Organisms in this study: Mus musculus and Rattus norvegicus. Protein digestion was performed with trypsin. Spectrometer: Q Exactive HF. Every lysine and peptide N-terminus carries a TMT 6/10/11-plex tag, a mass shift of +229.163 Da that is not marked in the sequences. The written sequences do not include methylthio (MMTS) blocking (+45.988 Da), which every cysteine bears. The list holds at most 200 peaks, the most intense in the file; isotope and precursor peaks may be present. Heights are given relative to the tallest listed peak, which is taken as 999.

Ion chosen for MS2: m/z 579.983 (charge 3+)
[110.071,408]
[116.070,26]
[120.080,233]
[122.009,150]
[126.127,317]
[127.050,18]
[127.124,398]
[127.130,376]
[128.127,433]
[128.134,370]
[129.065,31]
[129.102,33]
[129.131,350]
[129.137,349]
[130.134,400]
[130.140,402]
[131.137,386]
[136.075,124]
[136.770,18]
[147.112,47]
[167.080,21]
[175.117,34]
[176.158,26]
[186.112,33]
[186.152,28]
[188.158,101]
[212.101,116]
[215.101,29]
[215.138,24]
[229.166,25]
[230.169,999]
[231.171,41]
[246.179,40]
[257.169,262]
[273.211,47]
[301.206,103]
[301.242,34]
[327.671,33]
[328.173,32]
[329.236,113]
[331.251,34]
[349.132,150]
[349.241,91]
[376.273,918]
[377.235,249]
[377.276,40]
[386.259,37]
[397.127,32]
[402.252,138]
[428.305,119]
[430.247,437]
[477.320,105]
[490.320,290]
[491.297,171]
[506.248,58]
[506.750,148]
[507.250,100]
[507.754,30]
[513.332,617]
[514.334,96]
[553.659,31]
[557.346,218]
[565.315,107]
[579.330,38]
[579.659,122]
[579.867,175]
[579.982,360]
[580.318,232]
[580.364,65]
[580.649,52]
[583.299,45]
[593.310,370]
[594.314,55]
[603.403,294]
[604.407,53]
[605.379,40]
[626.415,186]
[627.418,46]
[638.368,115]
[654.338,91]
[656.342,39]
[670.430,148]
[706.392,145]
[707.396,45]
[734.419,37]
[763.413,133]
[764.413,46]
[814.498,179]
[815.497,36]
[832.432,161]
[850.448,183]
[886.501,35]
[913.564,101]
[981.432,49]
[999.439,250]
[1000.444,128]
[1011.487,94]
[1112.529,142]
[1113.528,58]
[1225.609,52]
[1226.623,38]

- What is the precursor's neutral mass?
  The m/z less the proton mass (1.00728), all multiplied by 3, is 1736.927 Da.

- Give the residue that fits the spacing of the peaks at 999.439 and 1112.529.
  Here the gap is 113.090, a match for leucine or isoleucine (L/I) with its residue mass of 113.084.

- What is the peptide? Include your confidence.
  AEYLGSCLLHK [almost certain, 99%]

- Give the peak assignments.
  376.273 is y1, 513.332 is y2, 257.169 is y2++, 626.415 is y3, 301.206 is b1, 430.247 is b2, 593.310 is b3, 706.392 is b4, 763.413 is b5, 850.448 is b6, 999.439 is b7, 1112.529 is b8, 1225.609 is b9, 832.432 is b6-H2O, 981.432 is b7-H2O, 273.211 is a1, 402.252 is a2, 565.315 is a3, 579.982 is parent+++, 110.071 is immonium H, 136.075 is immonium Y, 230.169 is whole tag, 126.127 is reporter, 127.124 is reporter, 127.130 is reporter, 128.127 is reporter, 128.134 is reporter, 129.131 is reporter, 129.137 is reporter, 130.134 is reporter, 130.140 is reporter, 131.137 is reporter, 231.171 is whole tag iso1, 377.276 is y1 iso1, 514.334 is y2 iso1, 580.318 is parent+++ iso1, 580.649 is parent+++ iso2, 594.314 is b3 iso1, 627.418 is y3 iso1, 707.396 is b4 iso1, 764.413 is b5 iso1, 1000.444 is b7 iso1, 1113.528 is b8 iso1, 1226.623 is b9 iso1

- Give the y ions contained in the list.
  y1, y2 and y3.